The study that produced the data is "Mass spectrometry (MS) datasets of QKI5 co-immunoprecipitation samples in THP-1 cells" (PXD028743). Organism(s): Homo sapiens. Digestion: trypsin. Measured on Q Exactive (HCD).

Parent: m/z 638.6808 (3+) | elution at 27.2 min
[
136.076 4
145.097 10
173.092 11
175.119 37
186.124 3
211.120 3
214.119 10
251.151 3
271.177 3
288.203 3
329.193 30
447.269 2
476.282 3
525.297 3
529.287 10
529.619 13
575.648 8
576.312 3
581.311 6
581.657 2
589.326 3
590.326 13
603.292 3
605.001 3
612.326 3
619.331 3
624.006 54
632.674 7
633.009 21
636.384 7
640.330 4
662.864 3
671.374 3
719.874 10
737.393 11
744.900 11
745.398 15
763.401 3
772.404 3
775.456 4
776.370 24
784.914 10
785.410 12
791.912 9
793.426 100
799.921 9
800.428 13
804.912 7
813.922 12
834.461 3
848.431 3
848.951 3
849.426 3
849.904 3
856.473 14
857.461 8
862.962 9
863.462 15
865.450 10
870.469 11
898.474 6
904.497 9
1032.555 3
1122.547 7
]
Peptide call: TARPPLREQQFNSTIR - 99%
Calculated mass: 1913.0231 Da
Share of listed intensity explained: 67%
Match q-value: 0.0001
Measured neutral mass: 1913.021 Da
Peak labels:
175.119 → y1
288.203 → y2
476.282 → y4
590.326 → y5
737.393 → y6
865.450 → y7
1122.547 → y9
744.900 → y12^2+
793.426 → y13^2+
529.287 → y13^3+
605.001 → y15^3+
173.092 → b2
329.193 → b3
636.384 → b6
525.297 → b9^2+
589.326 → b10^2+
662.864 → b11^2+
763.401 → b13^2+
813.922 → b14^2+
870.469 → b15^2+
271.177 → y2-NH3
186.124 → y3-H2O^2+
848.431 → y7-NH3
784.914 → y13-NH3^2+
862.962 → y14-NH3^2+
898.474 → y15-NH3^2+
775.456 → b7-NH3
904.497 → b8-NH3
1032.555 → b9-NH3
804.912 → b14-H2O^2+
145.097 → a2
632.674 → prec-H2O^3+
633.009 → prec-NH3^3+
529.619 → y13^3+ isotope
745.398 → y12^2+ isotope
785.410 → y13-NH3^2+ isotope
863.462 → y14-NH3^2+ isotope